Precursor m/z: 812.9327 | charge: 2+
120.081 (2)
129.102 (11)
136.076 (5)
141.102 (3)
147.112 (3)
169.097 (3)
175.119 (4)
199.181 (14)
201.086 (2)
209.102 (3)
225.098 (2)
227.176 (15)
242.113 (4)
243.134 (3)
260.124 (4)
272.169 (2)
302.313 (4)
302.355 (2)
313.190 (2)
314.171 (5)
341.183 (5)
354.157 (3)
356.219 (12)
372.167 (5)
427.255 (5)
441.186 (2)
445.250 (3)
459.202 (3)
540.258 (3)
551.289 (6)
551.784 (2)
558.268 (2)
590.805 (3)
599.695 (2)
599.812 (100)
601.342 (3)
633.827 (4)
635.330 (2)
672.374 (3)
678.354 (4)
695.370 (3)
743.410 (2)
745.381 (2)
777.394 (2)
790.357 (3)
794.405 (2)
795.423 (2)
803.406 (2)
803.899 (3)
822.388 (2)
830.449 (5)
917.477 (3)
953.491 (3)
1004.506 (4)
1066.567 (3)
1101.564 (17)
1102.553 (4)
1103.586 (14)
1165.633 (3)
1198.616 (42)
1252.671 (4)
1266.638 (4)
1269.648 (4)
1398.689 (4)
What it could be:
- ILEAPPSSSAAGVAQAR, very strong, 99%
Formula: C69H117N21O24; Bond coverage: 12 of 16; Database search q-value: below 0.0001; Observed mass: 1623.851 Da; Order not fixed by the main ion series: G12-V13, A14-A16
Marked peaks:
599.812 → y13^2+
1198.616 → y13
1101.564 → y12
227.176 → b2
199.181 → a2
356.219 → b3
551.289 → y12^2+
314.171 → int(LEA)
830.449 → y9
427.255 → b4
1004.506 → y11
1269.648 → y14
1398.689 → y15
175.119 → y1
445.250 → y4
243.134 → int(LE)
590.805 → y13-H2O^2+
601.342 → y6
141.102 → int(AP-CO)
672.374 → y7
169.097 → int(AP)
953.491 → b10
917.477 → y10
635.330 → y14^2+
743.410 → y8
201.086 → int(EA)
795.423 → b8
Likely also present: AYHSVIASYKDEIK, 2+, precursor 812.42. Ions: y1 147.112, b3 372.167, b4 459.202, b5 558.268, y11 1252.671

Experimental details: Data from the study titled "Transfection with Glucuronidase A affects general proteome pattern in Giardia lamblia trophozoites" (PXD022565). The sample comes from Giardia duodenalis assemblage B. Proteins were digested with trypsin. MS instrument: Q Exactive HF | fragmentation: HCD.